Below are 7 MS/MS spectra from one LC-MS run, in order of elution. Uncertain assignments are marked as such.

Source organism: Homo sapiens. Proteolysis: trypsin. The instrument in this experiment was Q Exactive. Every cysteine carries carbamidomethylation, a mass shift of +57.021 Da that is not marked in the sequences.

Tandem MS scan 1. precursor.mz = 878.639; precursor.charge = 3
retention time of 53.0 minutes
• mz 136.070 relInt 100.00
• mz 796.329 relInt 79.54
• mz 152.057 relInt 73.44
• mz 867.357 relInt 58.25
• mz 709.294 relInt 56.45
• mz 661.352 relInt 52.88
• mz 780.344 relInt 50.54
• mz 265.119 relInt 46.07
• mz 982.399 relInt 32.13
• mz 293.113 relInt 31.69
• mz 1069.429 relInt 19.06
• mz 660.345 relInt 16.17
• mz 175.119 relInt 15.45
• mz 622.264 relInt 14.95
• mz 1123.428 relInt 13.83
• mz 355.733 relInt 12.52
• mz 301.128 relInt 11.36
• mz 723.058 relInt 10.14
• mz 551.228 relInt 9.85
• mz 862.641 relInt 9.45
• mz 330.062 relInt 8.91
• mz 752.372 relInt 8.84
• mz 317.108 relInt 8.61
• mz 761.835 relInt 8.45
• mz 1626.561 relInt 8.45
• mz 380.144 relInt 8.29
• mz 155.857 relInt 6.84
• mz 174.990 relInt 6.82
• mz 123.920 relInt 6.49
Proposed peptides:
  YESYGMHS(ph)DDDANSDASSACSER | 50%
  YESY(ph)GMHSDDDANSDASSACSER | 20%
  YES(ph)YGMHSDDDANSDASSACSER | 15%
From protein: CLIP-associating protein 2 (CLASP2, O75122); Organism: Homo sapiens
Identified fragments, taking the likeliest candidate:
• mz 136.070 relInt 100.00 ion unknown
• mz 796.329 relInt 79.54 ion y7
• mz 152.057 relInt 73.44 ion unknown
• mz 867.357 relInt 58.25 ion y8
• mz 709.294 relInt 56.45 ion y6
• mz 661.352 relInt 52.88 ion unknown
• mz 780.344 relInt 50.54 ion unknown
• mz 265.119 relInt 46.07 ion a2
• mz 982.399 relInt 32.13 ion y9
• mz 293.113 relInt 31.69 ion b2
• mz 1069.429 relInt 19.06 ion y10
• mz 660.345 relInt 16.17 ion unknown
• mz 175.119 relInt 15.45 ion y1
• mz 622.264 relInt 14.95 ion y5
• mz 1123.428 relInt 13.83 ion unknown
• mz 355.733 relInt 12.52 ion unknown
• mz 301.128 relInt 11.36 ion unknown
• mz 723.058 relInt 10.14 ion unknown
• mz 551.228 relInt 9.85 ion y4
• mz 862.641 relInt 9.45 ion unknown
• mz 330.062 relInt 8.91 ion unknown
• mz 752.372 relInt 8.84 ion unknown
• mz 317.108 relInt 8.61 ion internal-NSD
• mz 761.835 relInt 8.45 ion unknown
• mz 1626.561 relInt 8.45 ion unknown
• mz 380.144 relInt 8.29 ion b3
• mz 155.857 relInt 6.84 ion unknown
• mz 174.990 relInt 6.82 ion unknown
• mz 123.920 relInt 6.49 ion unknown

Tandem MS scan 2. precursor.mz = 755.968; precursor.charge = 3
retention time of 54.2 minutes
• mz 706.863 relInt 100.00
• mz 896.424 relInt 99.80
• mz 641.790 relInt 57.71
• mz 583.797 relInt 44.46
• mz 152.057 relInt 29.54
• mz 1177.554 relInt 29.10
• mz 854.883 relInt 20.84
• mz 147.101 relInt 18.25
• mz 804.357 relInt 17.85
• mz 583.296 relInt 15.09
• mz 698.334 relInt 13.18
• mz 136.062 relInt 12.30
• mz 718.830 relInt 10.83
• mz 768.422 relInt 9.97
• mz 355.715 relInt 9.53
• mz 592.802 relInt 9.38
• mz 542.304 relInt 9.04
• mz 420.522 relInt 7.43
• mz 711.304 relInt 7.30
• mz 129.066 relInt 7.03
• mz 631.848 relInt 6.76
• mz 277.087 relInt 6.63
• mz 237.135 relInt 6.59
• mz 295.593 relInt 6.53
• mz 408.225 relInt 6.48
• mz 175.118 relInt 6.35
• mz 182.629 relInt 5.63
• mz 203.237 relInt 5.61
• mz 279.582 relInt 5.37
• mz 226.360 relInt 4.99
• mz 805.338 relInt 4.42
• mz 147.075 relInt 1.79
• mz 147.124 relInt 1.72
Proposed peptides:
  S(ph)STSDTGNCVSGHPTMTQYR | 25%
  SS(ph)TSDTGNCVSGHPTMTQYR | 25%
  SSTS(ph)DTGNCVSGHPTMTQYR | 20%
  SST(ph)SDTGNCVSGHPTMTQYR | 15%
From protein: ELL-associated factor 2 (EAF2, Q96CJ1); Organism: Homo sapiens
Identified fragments, taking the likeliest candidate:
• mz 706.863 relInt 100.00 ion unknown
• mz 896.424 relInt 99.80 ion y7
• mz 641.790 relInt 57.71 ion unknown
• mz 583.797 relInt 44.46 ion unknown
• mz 152.057 relInt 29.54 ion unknown
• mz 1177.554 relInt 29.10 ion y10
• mz 854.883 relInt 20.84 ion y15^2
• mz 147.101 relInt 18.25 ion unknown
• mz 804.357 relInt 17.85 ion y14^2
• mz 583.296 relInt 15.09 ion unknown
• mz 698.334 relInt 13.18 ion y5
• mz 136.062 relInt 12.30 ion unknown
• mz 718.830 relInt 10.83 ion y12^2
• mz 768.422 relInt 9.97 ion unknown
• mz 355.715 relInt 9.53 ion unknown
• mz 592.802 relInt 9.38 ion unknown
• mz 542.304 relInt 9.04 ion unknown
• mz 420.522 relInt 7.43 ion unknown
• mz 711.304 relInt 7.30 ion unknown
• mz 129.066 relInt 7.03 ion unknown
• mz 631.848 relInt 6.76 ion unknown
• mz 277.087 relInt 6.63 ion unknown
• mz 237.135 relInt 6.59 ion unknown
• mz 295.593 relInt 6.53 ion unknown
• mz 408.225 relInt 6.48 ion unknown
• mz 175.118 relInt 6.35 ion y1
• mz 182.629 relInt 5.63 ion unknown
• mz 203.237 relInt 5.61 ion unknown
• mz 279.582 relInt 5.37 ion unknown
• mz 226.360 relInt 4.99 ion unknown
• mz 805.338 relInt 4.42 ion unknown
• mz 147.075 relInt 1.79 ion unknown
• mz 147.124 relInt 1.72 ion unknown

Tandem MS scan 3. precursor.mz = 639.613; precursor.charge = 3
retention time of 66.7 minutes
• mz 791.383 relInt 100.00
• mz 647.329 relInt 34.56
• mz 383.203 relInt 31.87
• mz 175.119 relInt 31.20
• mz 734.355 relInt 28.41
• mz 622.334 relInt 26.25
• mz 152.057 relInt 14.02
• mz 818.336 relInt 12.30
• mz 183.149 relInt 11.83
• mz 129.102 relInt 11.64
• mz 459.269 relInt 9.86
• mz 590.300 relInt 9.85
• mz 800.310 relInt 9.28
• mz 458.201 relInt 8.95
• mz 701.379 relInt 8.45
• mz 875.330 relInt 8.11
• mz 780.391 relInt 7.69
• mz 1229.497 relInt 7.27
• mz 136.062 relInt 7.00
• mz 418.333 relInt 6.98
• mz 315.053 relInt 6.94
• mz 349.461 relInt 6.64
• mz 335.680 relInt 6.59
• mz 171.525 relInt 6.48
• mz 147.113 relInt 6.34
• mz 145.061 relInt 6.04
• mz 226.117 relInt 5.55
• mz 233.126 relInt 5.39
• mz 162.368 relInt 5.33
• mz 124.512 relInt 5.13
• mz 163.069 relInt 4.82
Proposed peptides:
  SGSS(ph)MKEEPLGSGMNAVR | 45%
  SGS(ph)SMKEEPLGSGMNAVR | 45%
  S(ph)GSSMKEEPLGSGMNAVR | 10%
From protein: Transcription factor COE1 (EBF1, Q9UH73); Organism: Homo sapiens
Identified fragments, taking the likeliest candidate:
• mz 791.383 relInt 100.00 ion y8
• mz 647.329 relInt 34.56 ion y6
• mz 383.203 relInt 31.87 ion unknown
• mz 175.119 relInt 31.20 ion y1
• mz 734.355 relInt 28.41 ion y7
• mz 622.334 relInt 26.25 ion unknown
• mz 152.057 relInt 14.02 ion unknown
• mz 818.336 relInt 12.30 ion b8-H3PO4
• mz 183.149 relInt 11.83 ion unknown
• mz 129.102 relInt 11.64 ion unknown
• mz 459.269 relInt 9.86 ion y4
• mz 590.300 relInt 9.85 ion unknown
• mz 800.310 relInt 9.28 ion unknown
• mz 458.201 relInt 8.95 ion b9-H3PO4^2
• mz 701.379 relInt 8.45 ion unknown
• mz 875.330 relInt 8.11 ion unknown
• mz 780.391 relInt 7.69 ion unknown
• mz 1229.497 relInt 7.27 ion unknown
• mz 136.062 relInt 7.00 ion unknown
• mz 418.333 relInt 6.98 ion unknown
• mz 315.053 relInt 6.94 ion unknown
• mz 349.461 relInt 6.64 ion unknown
• mz 335.680 relInt 6.59 ion unknown
• mz 171.525 relInt 6.48 ion unknown
• mz 147.113 relInt 6.34 ion unknown
• mz 145.061 relInt 6.04 ion b2
• mz 226.117 relInt 5.55 ion unknown
• mz 233.126 relInt 5.39 ion unknown
• mz 162.368 relInt 5.33 ion unknown
• mz 124.512 relInt 5.13 ion unknown
• mz 163.069 relInt 4.82 ion unknown

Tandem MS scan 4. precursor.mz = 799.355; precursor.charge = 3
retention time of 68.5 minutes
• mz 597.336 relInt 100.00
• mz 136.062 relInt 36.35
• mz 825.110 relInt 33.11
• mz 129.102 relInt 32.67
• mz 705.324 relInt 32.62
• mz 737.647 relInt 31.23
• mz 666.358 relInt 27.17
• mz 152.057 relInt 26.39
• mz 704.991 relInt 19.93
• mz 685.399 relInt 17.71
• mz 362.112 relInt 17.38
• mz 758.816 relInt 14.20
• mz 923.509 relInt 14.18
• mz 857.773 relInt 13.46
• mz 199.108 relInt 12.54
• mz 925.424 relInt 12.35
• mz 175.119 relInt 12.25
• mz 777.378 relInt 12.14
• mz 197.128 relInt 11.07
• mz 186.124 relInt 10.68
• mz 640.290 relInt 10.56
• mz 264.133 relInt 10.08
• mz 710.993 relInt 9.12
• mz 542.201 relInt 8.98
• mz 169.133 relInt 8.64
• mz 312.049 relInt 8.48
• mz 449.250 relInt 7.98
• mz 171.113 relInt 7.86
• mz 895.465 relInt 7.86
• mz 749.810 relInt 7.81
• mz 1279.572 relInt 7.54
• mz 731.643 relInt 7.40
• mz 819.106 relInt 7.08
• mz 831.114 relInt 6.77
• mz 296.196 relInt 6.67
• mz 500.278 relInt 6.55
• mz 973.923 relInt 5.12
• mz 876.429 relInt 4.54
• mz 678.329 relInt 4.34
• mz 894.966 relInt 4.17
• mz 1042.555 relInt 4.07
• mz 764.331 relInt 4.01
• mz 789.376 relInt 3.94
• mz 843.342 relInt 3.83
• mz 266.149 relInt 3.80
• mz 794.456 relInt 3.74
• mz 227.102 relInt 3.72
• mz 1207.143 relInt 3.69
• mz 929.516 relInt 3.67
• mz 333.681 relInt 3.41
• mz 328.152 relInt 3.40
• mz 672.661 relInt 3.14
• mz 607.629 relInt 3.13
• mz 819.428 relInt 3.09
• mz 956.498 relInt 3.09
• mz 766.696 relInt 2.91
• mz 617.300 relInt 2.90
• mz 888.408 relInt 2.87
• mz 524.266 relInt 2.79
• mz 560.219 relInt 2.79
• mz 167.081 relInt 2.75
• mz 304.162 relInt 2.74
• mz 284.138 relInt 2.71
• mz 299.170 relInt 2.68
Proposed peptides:
  GKPPS(ph)PTPWSGSNMKS(ph)PPVER | 90%
Backbone bonds with an ion: 7 of 20; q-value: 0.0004; From protein: Centrosomal protein CCDC61 (CCDC61, Q9Y6R9); Organism: Homo sapiens; Order not fixed by the main ion series: G1-K2, P3-S5, P6-K15, P18-V19
Identified fragments:
• mz 597.336 relInt 100.00 ion y5
• mz 136.062 relInt 36.35 ion unknown
• mz 825.110 relInt 33.11 ion unknown
• mz 129.102 relInt 32.67 ion unknown
• mz 705.324 relInt 32.62 ion unknown
• mz 737.647 relInt 31.23 ion y19^3
• mz 666.358 relInt 27.17 ion y6-H3PO4
• mz 152.057 relInt 26.39 ion unknown
• mz 704.991 relInt 19.93 ion unknown
• mz 685.399 relInt 17.71 ion unknown
• mz 362.112 relInt 17.38 ion internal-PPS(ph)
• mz 758.816 relInt 14.20 ion unknown
• mz 923.509 relInt 14.18 ion unknown
• mz 857.773 relInt 13.46 ion unknown
• mz 199.108 relInt 12.54 ion unknown
• mz 925.424 relInt 12.35 ion y16^2
• mz 175.119 relInt 12.25 ion y1
• mz 777.378 relInt 12.14 ion y14-H3PO4^2
• mz 197.128 relInt 11.07 ion unknown
• mz 186.124 relInt 10.68 ion b2
• mz 640.290 relInt 10.56 ion unknown
• mz 264.133 relInt 10.08 ion unknown
• mz 710.993 relInt 9.12 ion unknown
• mz 542.201 relInt 8.98 ion unknown
• mz 169.133 relInt 8.64 ion unknown
• mz 312.049 relInt 8.48 ion unknown
• mz 449.250 relInt 7.98 ion b5-H3PO4
• mz 171.113 relInt 7.86 ion unknown
• mz 895.465 relInt 7.86 ion unknown
• mz 749.810 relInt 7.81 ion unknown
• mz 1279.572 relInt 7.54 ion unknown
• mz 731.643 relInt 7.40 ion unknown
• mz 819.106 relInt 7.08 ion unknown
• mz 831.114 relInt 6.77 ion unknown
• mz 296.196 relInt 6.67 ion unknown
• mz 500.278 relInt 6.55 ion y4
• mz 973.923 relInt 5.12 ion unknown
• mz 876.429 relInt 4.54 ion y16-H3PO4^2
• mz 678.329 relInt 4.34 ion unknown
• mz 894.966 relInt 4.17 ion unknown
• mz 1042.555 relInt 4.07 ion unknown
• mz 764.331 relInt 4.01 ion y6
• mz 789.376 relInt 3.94 ion unknown
• mz 843.342 relInt 3.83 ion unknown
• mz 266.149 relInt 3.80 ion b3-NH3
• mz 794.456 relInt 3.74 ion y7-H3PO4
• mz 227.102 relInt 3.72 ion unknown
• mz 1207.143 relInt 3.69 ion unknown
• mz 929.516 relInt 3.67 ion unknown
• mz 333.681 relInt 3.41 ion y6-H3PO4^2
• mz 328.152 relInt 3.40 ion unknown
• mz 672.661 relInt 3.14 ion unknown
• mz 607.629 relInt 3.13 ion unknown
• mz 819.428 relInt 3.09 ion unknown
• mz 956.498 relInt 3.09 ion unknown
• mz 766.696 relInt 2.91 ion precursor-H3PO4^3
• mz 617.300 relInt 2.90 ion unknown
• mz 888.408 relInt 2.87 ion unknown
• mz 524.266 relInt 2.79 ion unknown
• mz 560.219 relInt 2.79 ion unknown
• mz 167.081 relInt 2.75 ion unknown
• mz 304.162 relInt 2.74 ion y2
• mz 284.138 relInt 2.71 ion unknown
• mz 299.170 relInt 2.68 ion y5^2

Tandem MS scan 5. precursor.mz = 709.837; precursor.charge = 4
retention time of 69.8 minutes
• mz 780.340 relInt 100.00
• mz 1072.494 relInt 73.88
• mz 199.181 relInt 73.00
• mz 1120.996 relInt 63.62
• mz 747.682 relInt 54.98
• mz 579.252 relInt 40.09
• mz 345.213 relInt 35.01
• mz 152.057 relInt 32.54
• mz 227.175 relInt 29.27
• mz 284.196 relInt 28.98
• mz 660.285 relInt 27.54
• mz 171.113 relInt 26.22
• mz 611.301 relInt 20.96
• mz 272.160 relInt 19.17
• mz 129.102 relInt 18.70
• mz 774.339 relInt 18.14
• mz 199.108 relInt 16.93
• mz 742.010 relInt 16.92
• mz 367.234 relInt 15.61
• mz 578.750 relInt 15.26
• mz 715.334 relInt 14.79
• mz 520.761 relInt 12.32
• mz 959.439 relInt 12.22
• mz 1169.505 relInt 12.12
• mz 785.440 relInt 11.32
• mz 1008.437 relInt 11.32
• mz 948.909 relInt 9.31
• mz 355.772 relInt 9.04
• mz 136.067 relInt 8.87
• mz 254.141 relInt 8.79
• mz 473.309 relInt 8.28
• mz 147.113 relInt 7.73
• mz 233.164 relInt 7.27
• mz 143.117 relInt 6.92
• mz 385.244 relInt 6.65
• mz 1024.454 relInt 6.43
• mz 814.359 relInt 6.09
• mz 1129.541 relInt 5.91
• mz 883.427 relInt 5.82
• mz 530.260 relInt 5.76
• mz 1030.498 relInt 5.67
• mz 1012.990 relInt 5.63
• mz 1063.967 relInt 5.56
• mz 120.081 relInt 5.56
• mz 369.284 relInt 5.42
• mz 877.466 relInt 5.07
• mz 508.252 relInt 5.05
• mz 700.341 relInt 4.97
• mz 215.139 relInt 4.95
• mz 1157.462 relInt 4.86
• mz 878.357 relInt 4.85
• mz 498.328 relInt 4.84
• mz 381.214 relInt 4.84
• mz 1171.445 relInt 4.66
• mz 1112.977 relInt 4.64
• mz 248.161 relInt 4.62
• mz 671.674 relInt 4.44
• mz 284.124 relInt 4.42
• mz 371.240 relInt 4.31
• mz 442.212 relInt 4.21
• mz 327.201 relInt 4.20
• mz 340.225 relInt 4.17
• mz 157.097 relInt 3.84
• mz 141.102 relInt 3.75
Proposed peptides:
  LLGLTPPEGGAGDRS(ph)EEEASSTEKPTK | 50%
  LLGLTPPEGGAGDRSEEEAS(ph)STEKPTK | 15%
  LLGLTPPEGGAGDRSEEEASS(ph)TEKPTK | 10%
  LLGLTPPEGGAGDRSEEEASST(ph)EKPTK | 5%
From protein: Nucleolar protein 12 (NOL12, Q9UGY1); Organism: Homo sapiens
Identified fragments, taking the likeliest candidate:
• mz 780.340 relInt 100.00 ion y22^3
• mz 1072.494 relInt 73.88 ion y21-H3PO4^2
• mz 199.181 relInt 73.00 ion a2
• mz 1120.996 relInt 63.62 ion unknown
• mz 747.682 relInt 54.98 ion unknown
• mz 579.252 relInt 40.09 ion unknown
• mz 345.213 relInt 35.01 ion y3
• mz 152.057 relInt 32.54 ion unknown
• mz 227.175 relInt 29.27 ion b2
• mz 284.196 relInt 28.98 ion b3
• mz 660.285 relInt 27.54 ion unknown
• mz 171.113 relInt 26.22 ion internal-LG
• mz 611.301 relInt 20.96 ion unknown
• mz 272.160 relInt 19.17 ion internal-GLT
• mz 129.102 relInt 18.70 ion y1-H2O
• mz 774.339 relInt 18.14 ion unknown
• mz 199.108 relInt 16.93 ion internal-TP
• mz 742.010 relInt 16.92 ion unknown
• mz 367.234 relInt 15.61 ion unknown
• mz 578.750 relInt 15.26 ion unknown
• mz 715.334 relInt 14.79 ion unknown
• mz 520.761 relInt 12.32 ion unknown
• mz 959.439 relInt 12.22 ion y19-H3PO4^2
• mz 1169.505 relInt 12.12 ion unknown
• mz 785.440 relInt 11.32 ion unknown
• mz 1008.437 relInt 11.32 ion y19^2
• mz 948.909 relInt 9.31 ion unknown
• mz 355.772 relInt 9.04 ion unknown
• mz 136.067 relInt 8.87 ion unknown
• mz 254.141 relInt 8.79 ion unknown
• mz 473.309 relInt 8.28 ion y4
• mz 147.113 relInt 7.73 ion y1
• mz 233.164 relInt 7.27 ion unknown
• mz 143.117 relInt 6.92 ion internal-LG-CO
• mz 385.244 relInt 6.65 ion internal-LGLT
• mz 1024.454 relInt 6.43 ion unknown
• mz 814.359 relInt 6.09 ion unknown
• mz 1129.541 relInt 5.91 ion unknown
• mz 883.427 relInt 5.82 ion unknown
• mz 530.260 relInt 5.76 ion unknown
• mz 1030.498 relInt 5.67 ion unknown
• mz 1012.990 relInt 5.63 ion unknown
• mz 1063.967 relInt 5.56 ion unknown
• mz 120.081 relInt 5.56 ion unknown
• mz 369.284 relInt 5.42 ion unknown
• mz 877.466 relInt 5.07 ion y8
• mz 508.252 relInt 5.05 ion unknown
• mz 700.341 relInt 4.97 ion unknown
• mz 215.139 relInt 4.95 ion internal-LT
• mz 1157.462 relInt 4.86 ion unknown
• mz 878.357 relInt 4.85 ion unknown
• mz 498.328 relInt 4.84 ion b5
• mz 381.214 relInt 4.84 ion unknown
• mz 1171.445 relInt 4.66 ion unknown
• mz 1112.977 relInt 4.64 ion y21-NH3^2
• mz 248.161 relInt 4.62 ion y2
• mz 671.674 relInt 4.44 ion unknown
• mz 284.124 relInt 4.42 ion internal-PEG
• mz 371.240 relInt 4.31 ion unknown
• mz 442.212 relInt 4.21 ion unknown
• mz 327.201 relInt 4.20 ion y3-H2O
• mz 340.225 relInt 4.17 ion unknown
• mz 157.097 relInt 3.84 ion unknown
• mz 141.102 relInt 3.75 ion unknown

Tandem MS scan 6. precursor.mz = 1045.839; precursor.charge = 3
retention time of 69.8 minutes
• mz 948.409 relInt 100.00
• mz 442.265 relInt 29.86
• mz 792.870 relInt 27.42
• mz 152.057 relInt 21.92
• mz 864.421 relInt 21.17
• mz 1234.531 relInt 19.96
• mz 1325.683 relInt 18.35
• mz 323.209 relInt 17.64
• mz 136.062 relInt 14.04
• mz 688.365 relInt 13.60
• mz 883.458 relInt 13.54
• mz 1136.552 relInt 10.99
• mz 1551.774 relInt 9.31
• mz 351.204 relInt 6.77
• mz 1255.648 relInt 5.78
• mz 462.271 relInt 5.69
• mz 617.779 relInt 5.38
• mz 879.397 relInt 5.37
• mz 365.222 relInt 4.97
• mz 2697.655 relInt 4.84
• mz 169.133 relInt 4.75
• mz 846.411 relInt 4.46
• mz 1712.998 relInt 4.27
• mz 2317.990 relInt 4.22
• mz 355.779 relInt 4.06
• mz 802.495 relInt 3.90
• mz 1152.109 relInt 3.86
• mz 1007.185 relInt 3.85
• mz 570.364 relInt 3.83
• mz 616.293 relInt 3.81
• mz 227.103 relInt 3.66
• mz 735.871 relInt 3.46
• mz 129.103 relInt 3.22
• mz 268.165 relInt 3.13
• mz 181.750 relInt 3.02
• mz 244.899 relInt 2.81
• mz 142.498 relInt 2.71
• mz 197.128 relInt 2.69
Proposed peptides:
  KYGGSVGSQPPPVAPEPGPVPSS(ph)PSQEPPTK | 50%
  KYGGSVGSQPPPVAPEPGPVPS(ph)SPSQEPPTK | 10%
Identified fragments, taking the likeliest candidate:
• mz 948.409 relInt 100.00 ion unknown
• mz 442.265 relInt 29.86 ion y4
• mz 792.870 relInt 27.42 ion y15^2
• mz 152.057 relInt 21.92 ion unknown
• mz 864.421 relInt 21.17 ion b9
• mz 1234.531 relInt 19.96 ion y11
• mz 1325.683 relInt 18.35 ion b14
• mz 323.209 relInt 17.64 ion unknown
• mz 136.062 relInt 14.04 ion unknown
• mz 688.365 relInt 13.60 ion unknown
• mz 883.458 relInt 13.54 ion y8
• mz 1136.552 relInt 10.99 ion y22^2
• mz 1551.774 relInt 9.31 ion b16
• mz 351.204 relInt 6.77 ion internal-PGPV
• mz 1255.648 relInt 5.78 ion unknown
• mz 462.271 relInt 5.69 ion internal-PPPVA
• mz 617.779 relInt 5.38 ion y11^2
• mz 879.397 relInt 5.37 ion unknown
• mz 365.222 relInt 4.97 ion unknown
• mz 2697.655 relInt 4.84 ion unknown
• mz 169.133 relInt 4.75 ion unknown
• mz 846.411 relInt 4.46 ion b9-H2O
• mz 1712.998 relInt 4.27 ion unknown
• mz 2317.990 relInt 4.22 ion unknown
• mz 355.779 relInt 4.06 ion unknown
• mz 802.495 relInt 3.90 ion unknown
• mz 1152.109 relInt 3.86 ion unknown
• mz 1007.185 relInt 3.85 ion unknown
• mz 570.364 relInt 3.83 ion unknown
• mz 616.293 relInt 3.81 ion unknown
• mz 227.103 relInt 3.66 ion unknown
• mz 735.871 relInt 3.46 ion unknown
• mz 129.103 relInt 3.22 ion y1-H2O
• mz 268.165 relInt 3.13 ion internal-PVA
• mz 181.750 relInt 3.02 ion unknown
• mz 244.899 relInt 2.81 ion unknown
• mz 142.498 relInt 2.71 ion unknown
• mz 197.128 relInt 2.69 ion unknown

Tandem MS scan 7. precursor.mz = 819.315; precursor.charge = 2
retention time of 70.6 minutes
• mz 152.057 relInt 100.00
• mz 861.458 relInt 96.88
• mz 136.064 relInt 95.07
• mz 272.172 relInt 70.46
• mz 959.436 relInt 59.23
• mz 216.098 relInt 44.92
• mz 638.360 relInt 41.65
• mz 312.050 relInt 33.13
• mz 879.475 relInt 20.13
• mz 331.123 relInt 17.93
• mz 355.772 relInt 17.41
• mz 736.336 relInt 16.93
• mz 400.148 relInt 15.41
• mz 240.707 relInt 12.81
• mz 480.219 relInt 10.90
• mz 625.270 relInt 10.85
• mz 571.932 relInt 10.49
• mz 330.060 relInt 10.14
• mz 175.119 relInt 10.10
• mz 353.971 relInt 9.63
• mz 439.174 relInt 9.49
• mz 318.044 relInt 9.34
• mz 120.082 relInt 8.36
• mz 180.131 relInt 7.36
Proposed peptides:
  SQDSYPGS(ph)PSLS(ph)PR | 85%
  SQDS(ph)YPGSPSLS(ph)PR | 10%
Backbone bonds with an ion: 6 of 13; From protein: Ran-binding protein 10 (RANBP10, Q6VN20); Organism: Homo sapiens; Order not fixed by the main ion series: S1-Q2, S4-S8, P9-L11
Identified fragments, taking the likeliest candidate:
• mz 152.057 relInt 100.00 ion unknown
• mz 861.458 relInt 96.88 ion unknown
• mz 136.064 relInt 95.07 ion unknown
• mz 272.172 relInt 70.46 ion y2
• mz 959.436 relInt 59.23 ion y9-H3PO4
• mz 216.098 relInt 44.92 ion b2
• mz 638.360 relInt 41.65 ion y6-H3PO4
• mz 312.050 relInt 33.13 ion unknown
• mz 879.475 relInt 20.13 ion unknown
• mz 331.123 relInt 17.93 ion b3
• mz 355.772 relInt 17.41 ion unknown
• mz 736.336 relInt 16.93 ion y6
• mz 400.148 relInt 15.41 ion b4-H2O
• mz 240.707 relInt 12.81 ion unknown
• mz 480.219 relInt 10.90 ion y9-H3PO4^2
• mz 625.270 relInt 10.85 ion unknown
• mz 571.932 relInt 10.49 ion unknown
• mz 330.060 relInt 10.14 ion unknown
• mz 175.119 relInt 10.10 ion y1
• mz 353.971 relInt 9.63 ion unknown
• mz 439.174 relInt 9.49 ion y3
• mz 318.044 relInt 9.34 ion unknown
• mz 120.082 relInt 8.36 ion unknown
• mz 180.131 relInt 7.36 ion unknown